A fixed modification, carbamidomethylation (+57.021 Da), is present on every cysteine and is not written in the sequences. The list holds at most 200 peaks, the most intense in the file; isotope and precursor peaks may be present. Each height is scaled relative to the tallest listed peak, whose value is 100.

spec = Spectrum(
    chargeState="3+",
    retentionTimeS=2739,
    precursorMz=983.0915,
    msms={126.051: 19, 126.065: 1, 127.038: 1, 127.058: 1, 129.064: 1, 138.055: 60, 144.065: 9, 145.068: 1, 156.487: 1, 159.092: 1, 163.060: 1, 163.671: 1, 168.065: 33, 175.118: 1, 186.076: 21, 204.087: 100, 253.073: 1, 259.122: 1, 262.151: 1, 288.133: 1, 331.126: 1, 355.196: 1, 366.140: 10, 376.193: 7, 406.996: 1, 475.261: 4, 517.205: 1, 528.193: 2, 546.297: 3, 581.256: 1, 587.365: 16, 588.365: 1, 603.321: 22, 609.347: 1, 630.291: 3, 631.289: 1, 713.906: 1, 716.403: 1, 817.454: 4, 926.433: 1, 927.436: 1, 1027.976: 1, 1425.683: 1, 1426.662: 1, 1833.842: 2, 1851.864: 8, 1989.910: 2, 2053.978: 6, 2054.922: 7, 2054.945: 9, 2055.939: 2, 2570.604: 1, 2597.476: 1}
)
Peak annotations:
- HexNAc, 204.087
- HexNAc fragment, 138.055
- HexNAc-2H2O, 168.065
- y6+, 603.321
- HexNAc-H2O, 186.076
- HexHexNAc, 366.140
- HexNAc fragment, 144.065
- Y1+, 2054.945
- Y0+, 1851.864
- y3+, 376.193
- y4+, 475.261
- y8+, 817.454
- y5+, 546.297
- b5+, 630.291
- Y1+ M+1, 2055.939
- Hex2HexNAc, 528.193
- Y0++, 926.433
- b4+, 517.205
- y2+, 262.151
- y1+, 175.118
- internal-TND, 331.126
- internal-GA, 129.064
- b5+ M+1, 631.289
- HexNAc fragment M+1, 145.068
Suggested sequence: WTNDLGSN[+1095.3966]M[+15.9949]TIGAVNSR (prob. 90%)
Modified residues: an N-glycan of composition HexNAc3Hex3 on N8 and oxidation on M9
Elemental formula: C118H191N27O58S
Theoretical neutral mass: 2946.2547 Da
Share of listed intensity explained: 81%
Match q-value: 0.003
Protein: Avidin (AVD, P02701)
Position in protein: 34-50
Protein's organism: Gallus gallus
Neutral mass: 2946.253 Da

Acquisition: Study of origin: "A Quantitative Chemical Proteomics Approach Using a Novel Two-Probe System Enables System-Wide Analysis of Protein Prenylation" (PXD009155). The study's record names Homo sapiens and Mus musculus. Proteins were subjected to digestion with trypsin. Instrument: Q Exactive.